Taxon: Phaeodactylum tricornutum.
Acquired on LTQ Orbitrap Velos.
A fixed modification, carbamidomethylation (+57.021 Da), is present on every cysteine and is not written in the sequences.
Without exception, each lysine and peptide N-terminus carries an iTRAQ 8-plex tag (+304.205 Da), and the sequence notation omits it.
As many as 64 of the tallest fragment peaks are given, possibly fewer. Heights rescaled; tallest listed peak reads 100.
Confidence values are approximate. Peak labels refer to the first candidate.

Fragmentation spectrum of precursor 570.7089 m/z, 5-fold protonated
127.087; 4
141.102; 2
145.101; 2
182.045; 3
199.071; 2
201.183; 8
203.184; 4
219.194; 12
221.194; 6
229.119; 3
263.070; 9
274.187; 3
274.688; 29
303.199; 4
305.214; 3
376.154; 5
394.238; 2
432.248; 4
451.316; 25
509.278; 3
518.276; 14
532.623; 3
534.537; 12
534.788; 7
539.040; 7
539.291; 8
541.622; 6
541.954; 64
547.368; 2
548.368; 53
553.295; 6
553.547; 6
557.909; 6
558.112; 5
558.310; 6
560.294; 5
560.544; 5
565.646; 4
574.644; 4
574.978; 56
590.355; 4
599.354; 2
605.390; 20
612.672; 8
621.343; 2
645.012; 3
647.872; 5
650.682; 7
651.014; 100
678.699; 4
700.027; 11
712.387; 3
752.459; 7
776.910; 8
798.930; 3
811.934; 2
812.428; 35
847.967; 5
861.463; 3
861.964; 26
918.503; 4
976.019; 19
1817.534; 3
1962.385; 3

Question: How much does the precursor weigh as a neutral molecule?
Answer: Evaluating 5 × (m/z − 1.00728) gives 2848.508 Da.

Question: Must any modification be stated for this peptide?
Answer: Yes (oxidation on M13).

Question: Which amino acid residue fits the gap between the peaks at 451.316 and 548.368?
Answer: They sit 97.052 apart, and that matches proline (P) (residue mass 97.053).

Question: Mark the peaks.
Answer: 451.316: y1 +K | 548.368: y2 +P | 274.688: y2 2+ | 605.390: y3 +G | 303.199: y3 2+ | 752.459: y4 +F | 590.355: b5 2+ | 647.872: b6 2+ +D | 432.248: b6 3+ | 712.387: b7 2+ +E | 776.910: b8 2+ +E | 518.276: b8 3+ | 812.428: b9 2+ +A | 541.954: b9 3+ | 861.964: b10 2+ +V | 574.978: b10 3+ | 918.503: b11 2+ +I | 612.672: b11 3+ | 976.019: b12 2+ +D | 651.014: b12 3+ | 700.027: b13 3+ +M[+15.9949] | 557.909: precursor-CH4SO 5+ | 229.119: ID internal | 263.070: DM[+15.9949] internal | 376.154: IDM[+15.9949] internal | 305.214: whole tag | 558.112: precursor-CH4SO 5+ isotope | 558.310: precursor-CH4SO 5+ 2nd isotope

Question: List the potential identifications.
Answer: NRKGDDEEAVIDM[+15.9949]FGPK
Chance of being right: 99%
Not ruled out: -

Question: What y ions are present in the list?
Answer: y1, y2, y3 and y4.